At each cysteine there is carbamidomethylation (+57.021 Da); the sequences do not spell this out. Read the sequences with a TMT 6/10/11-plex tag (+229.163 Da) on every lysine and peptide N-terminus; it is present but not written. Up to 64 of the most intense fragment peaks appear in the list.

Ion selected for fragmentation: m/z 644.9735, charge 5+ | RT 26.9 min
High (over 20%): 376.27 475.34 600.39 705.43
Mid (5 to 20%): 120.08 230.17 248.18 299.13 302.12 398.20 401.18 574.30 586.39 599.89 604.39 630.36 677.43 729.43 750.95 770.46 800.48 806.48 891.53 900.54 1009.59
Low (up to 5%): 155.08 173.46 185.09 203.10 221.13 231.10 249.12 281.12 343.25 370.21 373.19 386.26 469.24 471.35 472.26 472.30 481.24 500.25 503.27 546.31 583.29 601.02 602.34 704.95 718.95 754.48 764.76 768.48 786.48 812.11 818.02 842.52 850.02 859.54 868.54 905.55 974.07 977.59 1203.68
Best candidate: IETGVLKPGM(ox)VVTFAPSNVTTEVK, confident, 99%
Elemental formula: C137[13C]12H249N30[15N]3O42S; Theoretical neutral mass: 3219.8397 Da; Mass error: -2.7 ppm; Explained intensity: 80%; Bonds covered: 19 of 23; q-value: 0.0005; Protein match: Elongation factor 1-alpha (CTHT_0012210, G0S136); Protein positions: 266-289; Observed mass: 3219.831 Da
Fragment matches: 120.08 (immonium F), 155.08 (internal PG), 185.09 (internal PS), 203.10 (internal TT), 221.13 (internal TF-CO), 230.17 (whole tag), 231.10 (internal ET), 249.12 (internal TF), 281.12 (internal PSN-H2O), 299.13 (internal PSN), 302.12 (internal PGM(ox)), 343.25 (b1), 376.27 (y1), 398.20 (internal PSNV), 401.18 (internal PGM(ox)V), 471.35 (internal LK), 472.30 (b2), 475.34 (y2), 500.25 (internal PGM(ox)VV), 600.39 (b7^2), 602.34 (y9^2), 604.39 (y3), 630.36 (b4), 677.43 (b9^2), 705.43 (y4), 729.43 (b5), 750.95 (b10^2), 800.48 (b11^2), 806.48 (y5), 842.52 (b6), 850.02 (b12^2), 891.53 (b13-H2O^2), 900.54 (b13^2), 905.55 (y6), 974.07 (b14^2), 1009.59 (b15^2), 1203.68 (y9)

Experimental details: Taxonomy: Thermochaetoides thermophila. Recorded for this sample: strain: CGMCC 3.17990; material: mycelium; medium: CCM medium; time: 3 days growth; temperature: 30, 50 and 55 °C mixed in one TMT set; fraction: 16. The proteins underwent trypsin digestion. Instrument and fragmentation method: Q Exactive Plus, HCD.